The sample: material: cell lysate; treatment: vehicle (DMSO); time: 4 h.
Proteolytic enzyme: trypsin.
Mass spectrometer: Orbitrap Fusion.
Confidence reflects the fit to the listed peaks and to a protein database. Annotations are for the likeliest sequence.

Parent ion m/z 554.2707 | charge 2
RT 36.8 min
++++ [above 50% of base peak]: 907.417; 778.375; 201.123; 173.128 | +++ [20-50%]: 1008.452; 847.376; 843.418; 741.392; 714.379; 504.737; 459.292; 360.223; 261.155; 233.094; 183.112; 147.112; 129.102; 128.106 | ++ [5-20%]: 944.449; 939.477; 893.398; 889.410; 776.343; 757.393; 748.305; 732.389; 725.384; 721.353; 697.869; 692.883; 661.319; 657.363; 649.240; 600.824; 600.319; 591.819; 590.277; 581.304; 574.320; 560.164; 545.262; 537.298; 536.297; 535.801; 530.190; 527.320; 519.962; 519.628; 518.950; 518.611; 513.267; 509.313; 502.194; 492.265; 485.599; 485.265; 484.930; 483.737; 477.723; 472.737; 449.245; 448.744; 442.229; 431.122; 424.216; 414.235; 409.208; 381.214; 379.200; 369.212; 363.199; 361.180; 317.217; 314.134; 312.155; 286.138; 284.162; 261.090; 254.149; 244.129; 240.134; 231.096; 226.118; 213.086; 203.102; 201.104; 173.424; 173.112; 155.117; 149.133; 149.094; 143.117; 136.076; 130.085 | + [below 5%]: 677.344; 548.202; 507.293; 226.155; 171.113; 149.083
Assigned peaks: y1-18 at 129.102, y1-17 at 130.085, y1 at 147.112, a2 at 173.128, b2-18 at 183.112, b2 at 201.123, int. TE-28 at 203.102, int. TE-18 at 213.086, int. TE at 231.096, y2-17 at 244.129, y2 at 261.155, b3-18 at 312.155, y3 at 360.223, y6^2 at 361.180, y4 at 459.292, y9-64^2 at 472.737, y9^2 at 504.737, parent-18^2 at 545.262, y5 at 574.320, b6 at 649.240, y7-64 at 714.379, y6 at 721.353, y7 at 778.375, y8-64 at 843.418, b8 at 847.376, y8-18 at 889.410, y8 at 907.417, y9 at 1008.452
Sequence: VTEGM[+15.9949]DVVNK (high)
Elemental formula: C45H78N12O18S | Theoretical neutral mass: 1106.5278 Da | Precursor mass error: -0.8 ppm | Cleavages seen: 9 of 9 | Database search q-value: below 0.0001